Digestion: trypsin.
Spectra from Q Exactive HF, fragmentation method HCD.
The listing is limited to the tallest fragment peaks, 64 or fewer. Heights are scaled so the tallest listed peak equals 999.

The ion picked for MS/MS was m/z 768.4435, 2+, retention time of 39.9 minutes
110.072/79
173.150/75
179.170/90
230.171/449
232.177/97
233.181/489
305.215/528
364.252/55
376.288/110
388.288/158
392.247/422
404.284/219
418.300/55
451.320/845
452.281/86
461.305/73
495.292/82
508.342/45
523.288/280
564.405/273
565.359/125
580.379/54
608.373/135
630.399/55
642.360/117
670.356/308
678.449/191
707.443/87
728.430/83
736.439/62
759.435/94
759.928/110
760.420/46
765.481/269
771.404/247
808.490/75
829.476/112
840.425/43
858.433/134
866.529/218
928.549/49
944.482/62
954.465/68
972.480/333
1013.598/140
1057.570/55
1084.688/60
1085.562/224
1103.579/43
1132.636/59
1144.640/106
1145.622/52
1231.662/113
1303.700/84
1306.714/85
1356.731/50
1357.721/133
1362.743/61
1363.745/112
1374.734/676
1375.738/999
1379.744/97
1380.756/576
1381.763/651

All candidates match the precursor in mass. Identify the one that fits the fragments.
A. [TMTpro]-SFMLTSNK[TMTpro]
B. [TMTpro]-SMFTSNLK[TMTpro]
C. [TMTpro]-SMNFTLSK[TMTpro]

B ([TMTpro]-SMFTSNLK[TMTpro]). b and y ions matched: 7 for A, 14 for B and 6 for C.

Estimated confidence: very high, 99%
Peak identities:
305.215	cleaved tag
364.252	a1
392.247	b1
451.320	y1
495.292	a2
523.288	b2
564.405	y2
642.360	a3
670.356	b3
678.449	y3
759.435	prec-H2O^2+
759.928	prec-NH3^2+
765.481	y4
771.404	b4
840.425	b5-H2O
858.433	b5
866.529	y5
944.482	a6
954.465	b6-H2O
972.480	b6
1013.598	y6
1057.570	a7
1085.562	b7
1144.640	y7